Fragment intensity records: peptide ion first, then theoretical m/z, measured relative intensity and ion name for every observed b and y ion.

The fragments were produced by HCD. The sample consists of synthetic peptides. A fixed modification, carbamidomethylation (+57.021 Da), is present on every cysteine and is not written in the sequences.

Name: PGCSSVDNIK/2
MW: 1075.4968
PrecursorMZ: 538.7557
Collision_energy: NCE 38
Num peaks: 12
147.1128 999 y(1)+
155.0815 914 b(2)+
260.1969 162 y(2)+
315.1122 414 b(3)+
374.2398 324 y(3)+
489.2667 276 y(4)+
675.3672 418 y(6)+
703.2715 293 b(7)+
762.3992 338 y(7)+
817.3145 216 b(8)+
922.4299 187 y(8)+
979.4513 774 y(9)+

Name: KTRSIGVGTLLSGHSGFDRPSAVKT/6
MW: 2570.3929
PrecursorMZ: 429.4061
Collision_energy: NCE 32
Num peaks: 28
120.0655 755 y(1)+
215.1344 53 b(6)+++
230.1499 101 b(2)+
248.1572 367 b(7)+++
248.1605 367 y(2)+
253.1527 132 y(5)++
300.8469 55 b(9)+++
322.1979 230 b(6)++
371.7321 323 b(7)++
386.2510 299 b(3)+
400.2429 518 b(8)++
434.5581 241 y(12)+++
450.7667 999 b(9)++
453.5652 190 y(13)+++
482.5759 770 y(14)+++
507.3087 282 b(10)++
520.2706 364 y(15)+++
539.2880 69 y(10)++
582.8040 312 y(11)++
586.3671 141 b(5)+
602.3508 77 y(6)+
643.3886 290 b(6)+
679.8442 81 y(13)++
723.3602 125 y(14)++
742.4570 145 b(7)+
799.4785 257 b(8)+
900.5261 121 b(9)+
1164.6007 76 y(11)+

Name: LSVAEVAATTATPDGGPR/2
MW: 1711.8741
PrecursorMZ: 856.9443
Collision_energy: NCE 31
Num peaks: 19
175.1190 30 y(1)+
201.1234 126 b(2)+
300.1918 137 b(3)+
371.2289 159 b(4)+
386.2146 643 y(4)+
500.2715 221 b(5)+
598.2944 557 y(6)+
670.3770 72 b(7)+
699.3420 401 y(7)+
741.4141 37 b(8)+
770.3792 471 y(8)+
842.4618 24 b(9)+
871.4268 558 y(9)+
972.4745 811 y(10)+
1043.5116 786 y(11)+
1114.5487 999 y(12)+
1213.6172 330 y(13)+
1342.6598 160 y(14)+
1413.6969 84 y(15)+

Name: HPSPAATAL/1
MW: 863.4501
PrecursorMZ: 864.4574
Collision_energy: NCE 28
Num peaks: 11
203.1390 65 y(2)+
235.1190 999 b(2)+
322.1510 344 b(3)+
375.2238 102 y(4)+
490.2408 77 b(5)+
543.3137 991 y(6)+
561.2780 136 b(6)+
630.3457 931 y(7)+
662.3256 109 b(7)+
727.3985 922 y(8)+
733.3628 231 b(8)+

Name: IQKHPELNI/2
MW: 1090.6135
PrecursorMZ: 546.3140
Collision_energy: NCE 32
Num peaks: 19
132.1019 416 y(1)+
242.1499 767 b(2)+
246.1448 601 y(2)+
302.6819 36 b(5)++
359.2289 155 y(3)+
367.2032 308 b(6)++
370.2449 141 b(3)+
423.7452 222 b(7)++
480.7667 628 b(8)++
489.7720 525 y(8)++
507.3038 395 b(4)+
585.3243 872 y(5)+
604.3566 57 b(5)+
722.3832 303 y(6)+
733.3992 473 b(6)+
846.4832 482 b(7)+
850.4781 999 y(7)+
960.5261 558 b(8)+
978.5367 382 y(8)+

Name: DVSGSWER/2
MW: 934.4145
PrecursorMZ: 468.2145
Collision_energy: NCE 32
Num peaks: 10
175.1190 77 y(1)+
215.1026 137 b(2)+
289.1401 6 y(4)++
302.1347 12 b(3)+
304.1616 27 y(2)+
359.1561 1 b(4)+
490.2408 50 y(3)+
577.2729 70 y(4)+
634.2944 172 y(5)+
721.3264 999 y(6)+

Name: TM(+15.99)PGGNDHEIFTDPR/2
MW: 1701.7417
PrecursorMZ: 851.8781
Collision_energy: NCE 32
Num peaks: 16
175.1190 54 y(1)+
249.0903 36 b(2)+
272.1717 999 y(2)+
635.3148 24 y(5)+
689.2559 5 b(7)+
727.8366 110 y(13)++
748.3988 7 y(6)+
826.3148 7 b(8)+
877.4414 9 y(7)+
955.3574 23 b(9)+
1014.5003 35 y(8)+
1068.4415 30 b(10)+
1129.5272 6 y(9)+
1243.5702 6 y(10)+
1431.5845 65 b(13)+
1454.6659 47 y(13)+

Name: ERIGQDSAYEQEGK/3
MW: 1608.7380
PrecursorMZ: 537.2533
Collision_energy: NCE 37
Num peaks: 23
147.1128 128 y(1)+
204.1343 500 y(2)+
231.1214 6 y(4)++
286.1510 219 b(2)+
292.6612 23 b(5)++
333.1768 409 y(3)+
350.1747 32 b(6)++
377.1743 117 y(6)++
393.6907 81 b(7)++
399.2350 64 b(3)+
456.2565 221 b(4)+
461.2354 414 y(4)+
584.3151 370 b(5)+
590.2780 765 y(5)+
699.3420 907 b(6)+
753.3414 999 y(6)+
786.3741 378 b(7)+
824.3785 335 y(7)+
857.4112 386 b(8)+
911.4105 78 y(8)+
1020.4745 37 b(9)+
1026.4375 32 y(9)+
1149.5171 12 b(10)+

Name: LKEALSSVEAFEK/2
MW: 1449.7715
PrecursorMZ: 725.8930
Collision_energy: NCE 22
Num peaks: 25
147.1128 108 y(1)+
242.1863 693 b(2)+
276.1554 105 y(2)+
371.2289 295 b(3)+
423.2238 97 y(3)+
442.2660 237 b(4)+
494.2609 171 y(4)+
555.3501 515 b(5)+
605.3035 33 y(11)++
623.3035 145 y(5)+
642.3821 201 b(6)+
652.8403 27 b(12)++
669.3510 412 y(12)++
722.3719 138 y(6)+
729.4141 75 b(7)+
809.4039 295 y(7)+
828.4825 88 b(8)+
896.4360 865 y(8)+
957.5251 115 b(9)+
1009.5201 342 y(9)+
1028.5623 66 b(10)+
1080.5571 408 y(10)+
1175.6306 57 b(11)+
1209.5997 999 y(11)+
1304.6732 86 b(12)+